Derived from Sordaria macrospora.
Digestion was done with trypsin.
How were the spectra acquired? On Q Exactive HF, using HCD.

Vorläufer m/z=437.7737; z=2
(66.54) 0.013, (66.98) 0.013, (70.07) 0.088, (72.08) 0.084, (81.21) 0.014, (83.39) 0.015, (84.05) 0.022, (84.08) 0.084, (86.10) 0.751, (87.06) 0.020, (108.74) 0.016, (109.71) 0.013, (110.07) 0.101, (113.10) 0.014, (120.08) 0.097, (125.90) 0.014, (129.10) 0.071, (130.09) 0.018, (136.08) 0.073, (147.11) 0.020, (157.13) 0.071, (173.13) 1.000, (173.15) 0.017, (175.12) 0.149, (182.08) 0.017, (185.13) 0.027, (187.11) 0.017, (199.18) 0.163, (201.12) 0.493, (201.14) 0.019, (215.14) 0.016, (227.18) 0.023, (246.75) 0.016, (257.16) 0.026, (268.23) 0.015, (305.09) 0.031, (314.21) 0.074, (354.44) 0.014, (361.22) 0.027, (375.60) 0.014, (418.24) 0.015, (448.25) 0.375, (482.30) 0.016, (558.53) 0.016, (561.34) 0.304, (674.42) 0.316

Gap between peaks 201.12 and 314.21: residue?
It works out to 113.09, which fits leucine or isoleucine (L/I) (residue mass 113.08).

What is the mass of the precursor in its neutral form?
873.533 Da = 2 × (m/z − 1.00728).

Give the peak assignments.
72.08 -> Imm-V; 86.10 -> Imm-L/I; 173.13 -> a2; 175.12 -> y1; 187.11 -> int SV; 199.18 -> int LL-CO; 201.12 -> b2; 227.18 -> int LL; 257.16 -> y2-NH3; 314.21 -> b3; 361.22 -> y3; 448.25 -> y4; 561.34 -> y5; 674.42 -> y6

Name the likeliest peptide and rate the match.
SLLISSVR
Assignment confidence: almost certain, 99%
Competing matches: -

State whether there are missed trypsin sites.
Zero missed sites.

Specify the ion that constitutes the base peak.
At m/z 173.13 the ion is a2, which denotes the first 2 residues (SL), charge 1+, minus CO.

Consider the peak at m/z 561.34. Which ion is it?
The ion y5 accounts for m/z 561.34: the last 5 residues (ISSVR), charge 1+.